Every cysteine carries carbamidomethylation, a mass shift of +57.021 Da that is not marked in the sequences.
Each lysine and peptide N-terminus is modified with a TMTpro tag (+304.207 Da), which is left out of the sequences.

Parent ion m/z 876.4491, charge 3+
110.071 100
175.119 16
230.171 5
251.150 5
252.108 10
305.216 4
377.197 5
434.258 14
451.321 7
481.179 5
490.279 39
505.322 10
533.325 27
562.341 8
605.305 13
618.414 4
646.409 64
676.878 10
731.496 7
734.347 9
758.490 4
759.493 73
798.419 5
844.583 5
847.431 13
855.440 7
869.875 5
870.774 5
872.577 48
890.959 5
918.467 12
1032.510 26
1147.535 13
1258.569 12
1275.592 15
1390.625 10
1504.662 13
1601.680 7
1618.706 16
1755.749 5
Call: EVLLLHNNDQDNALEDLMAR [confident, 99%]
Modified residues: only the fixed ones | Formula: C105[13C]7H184N30[15N]2O38S | Error: -3.5 ppm | Backbone bonds with an ion: 18 of 19 | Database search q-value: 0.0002 | From protein: Ubiquitin-associated protein 1 (UBAP1, Q9NZ09) | Observed mass: 2626.325 Da
Peak assignments: 175.119 y1; 377.197 y3; 490.279 y4; 605.305 y5; 734.347 y6; 847.431 y7; 918.467 y8; 1032.510 y9; 1147.535 y10; 1275.592 y11; 1390.625 y12; 1504.662 y13; 1618.706 y14; 1755.749 y15; 434.258 b1; 533.325 b2; 646.409 b3; 759.493 b4; 872.577 b5; 505.322 b6(2+); 562.341 b7(2+); 676.878 b9(2+); 798.419 b11(2+); 855.440 b12(2+); 890.959 b13(2+); 1258.569 y11-NH3; 1601.680 y14-NH3; 869.875 y15-NH3(2+); 618.414 a3; 731.496 a4; 844.583 a5; 870.774 parent-NH3(3+); 251.150 internal LH; 252.108 internal HN; 481.179 internal HNND; 110.071 imm(H); 305.216 whole tag

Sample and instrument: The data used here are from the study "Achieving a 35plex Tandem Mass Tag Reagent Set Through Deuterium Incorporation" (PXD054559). organism=Homo sapiens. Recorded for this sample: material: cells. Digestion was done with trypsin. Frag. method: HCD.